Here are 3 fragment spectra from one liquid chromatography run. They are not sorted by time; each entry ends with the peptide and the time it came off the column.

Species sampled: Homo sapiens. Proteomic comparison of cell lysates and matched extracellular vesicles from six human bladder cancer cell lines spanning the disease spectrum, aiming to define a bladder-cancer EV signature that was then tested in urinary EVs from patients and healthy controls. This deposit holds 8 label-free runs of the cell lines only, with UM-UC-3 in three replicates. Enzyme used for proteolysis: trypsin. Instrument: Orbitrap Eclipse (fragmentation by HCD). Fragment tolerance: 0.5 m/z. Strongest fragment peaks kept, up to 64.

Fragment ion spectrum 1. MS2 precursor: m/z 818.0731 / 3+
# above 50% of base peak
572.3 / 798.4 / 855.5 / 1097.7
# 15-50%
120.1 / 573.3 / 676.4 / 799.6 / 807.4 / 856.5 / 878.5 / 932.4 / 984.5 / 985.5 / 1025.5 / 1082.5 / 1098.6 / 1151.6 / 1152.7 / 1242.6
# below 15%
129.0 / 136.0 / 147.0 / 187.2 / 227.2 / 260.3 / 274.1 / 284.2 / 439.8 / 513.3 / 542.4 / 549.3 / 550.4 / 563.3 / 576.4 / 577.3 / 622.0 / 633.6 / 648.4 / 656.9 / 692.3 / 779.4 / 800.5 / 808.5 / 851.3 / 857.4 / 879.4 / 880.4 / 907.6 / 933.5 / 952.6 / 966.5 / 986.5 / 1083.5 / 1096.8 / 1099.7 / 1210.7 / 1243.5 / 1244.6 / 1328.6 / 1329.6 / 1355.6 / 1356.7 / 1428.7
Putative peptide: YRDAAVMAFGC[+57.0215]ILEGPEPSQLK
Probability correct: 0.99
Matched peaks: immonium F 120.1 | y1 147.0 | y2 260.3 | b8^2 439.8 | b9^2 513.3 | y5 572.3 | y5 iso1 573.3 | b5 577.3 | b11^2 622.0 | b6 676.4 | y7 798.4 | b7 807.4 | b7 iso1 808.5 | y8 855.5 | y8 iso1 856.5 | b8 878.5 | b8 iso1 879.4 | y9-H2O 966.5 | y9 984.5 | y9 iso1 985.5 | b9 1025.5 | b10 1082.5 | b10 iso1 1083.5 | y10 1097.7 | y10 iso1 1098.6 | y11 1210.7 | b11 1242.6 | b11 iso1 1243.5 | b12 1355.6 | b12 iso1 1356.7
RT (min): 107.3

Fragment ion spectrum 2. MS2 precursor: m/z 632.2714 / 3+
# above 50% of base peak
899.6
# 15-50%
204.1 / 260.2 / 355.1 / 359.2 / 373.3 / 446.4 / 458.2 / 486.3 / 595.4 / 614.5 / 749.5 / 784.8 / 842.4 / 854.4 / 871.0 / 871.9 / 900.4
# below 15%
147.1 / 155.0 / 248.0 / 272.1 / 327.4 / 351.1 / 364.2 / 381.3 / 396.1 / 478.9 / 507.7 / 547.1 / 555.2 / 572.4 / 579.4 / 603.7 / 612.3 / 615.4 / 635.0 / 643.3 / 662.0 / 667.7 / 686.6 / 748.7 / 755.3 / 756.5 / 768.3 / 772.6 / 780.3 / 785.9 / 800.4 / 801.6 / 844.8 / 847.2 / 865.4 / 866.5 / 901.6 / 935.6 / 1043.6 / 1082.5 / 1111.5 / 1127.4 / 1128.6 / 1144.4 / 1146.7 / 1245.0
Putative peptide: PGGDAVDRPFQC[+57.0215]AC[+57.0215]C[+57.0215]GK
Probability correct: 0.99
Matched peaks: y1 147.1 | b2 155.0 | y2 204.1 | y3 364.2 | y9-H2O^2 555.2 | y5 595.4 | b7 612.3 | b13^2 686.6 | y12^2 749.5 | y6 755.3 | b8 768.3 | y13^2 784.8 | y14^2 842.4 | b9 865.4 | b9 iso1 866.5 | y15^2 871.0 | y16^2 899.6 | y9 1127.4 | y9 iso1 1128.6
RT (min): 30.2

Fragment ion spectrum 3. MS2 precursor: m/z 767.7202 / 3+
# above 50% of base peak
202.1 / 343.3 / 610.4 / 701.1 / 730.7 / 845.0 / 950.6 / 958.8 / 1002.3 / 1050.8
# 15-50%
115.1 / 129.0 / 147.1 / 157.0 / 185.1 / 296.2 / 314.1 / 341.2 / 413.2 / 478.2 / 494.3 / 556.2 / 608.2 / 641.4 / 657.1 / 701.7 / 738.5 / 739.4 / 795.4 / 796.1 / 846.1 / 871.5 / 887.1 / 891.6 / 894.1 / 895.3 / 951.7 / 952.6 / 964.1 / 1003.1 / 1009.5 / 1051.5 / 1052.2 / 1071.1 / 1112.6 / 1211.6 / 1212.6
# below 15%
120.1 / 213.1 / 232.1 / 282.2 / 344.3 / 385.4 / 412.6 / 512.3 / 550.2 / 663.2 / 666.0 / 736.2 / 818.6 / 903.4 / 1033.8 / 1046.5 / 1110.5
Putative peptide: SNPSEVVEFTTC[+57.0215]PDKPGIPVK
Probability correct: 0.99
Matched peaks: immonium F 120.1 | y1 147.1 | b2 202.1 | b3-NH3 282.2 | y3 343.3 | y10^2 556.2 | y6 610.4 | y12^2 657.1 | y19^3 701.1 | y13^2 730.7 | y7 738.5 | y7 iso1 739.4 | y14^2 795.4 | y16^2 894.1 | y9 950.6 | y9 iso1 951.7 | y17^2 958.8 | y18^2 1002.3 | y19^2 1050.8 | y10 1110.5 | y11 1211.6 | y11 iso1 1212.6
RT (min): 83.5